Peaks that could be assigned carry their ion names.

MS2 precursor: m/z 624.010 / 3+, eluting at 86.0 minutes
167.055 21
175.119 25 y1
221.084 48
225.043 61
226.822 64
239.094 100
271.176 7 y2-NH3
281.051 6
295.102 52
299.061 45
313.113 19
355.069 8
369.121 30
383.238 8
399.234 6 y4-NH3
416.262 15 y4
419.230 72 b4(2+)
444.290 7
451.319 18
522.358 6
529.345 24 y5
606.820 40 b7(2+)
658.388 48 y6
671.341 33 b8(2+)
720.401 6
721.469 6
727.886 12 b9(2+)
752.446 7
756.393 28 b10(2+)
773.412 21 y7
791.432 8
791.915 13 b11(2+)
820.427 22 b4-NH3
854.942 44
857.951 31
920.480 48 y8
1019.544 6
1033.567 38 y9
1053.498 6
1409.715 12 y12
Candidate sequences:
1) (+304.21)-RFNDIFDELGALR 0.99
PTMs: a TMTpro tag on the N-terminus; Molecular formula: C78[13C]7H133N21[15N]2O24; Calculated monoisotopic mass: 1869.0069 Da; Bond coverage: 10 of 12; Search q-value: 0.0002; Measured neutral mass: 1869.008 Da

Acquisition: The sample derives from Bdellovibrio bacteriovorus HD100. Conditions of this sample: strain: HD100 and K-12 MG1655; material: cell pellet; genotype: wild type; medium: Ca/HEPES buffer. Digest: trypsin. These spectra were measured on Orbitrap Fusion Lumos.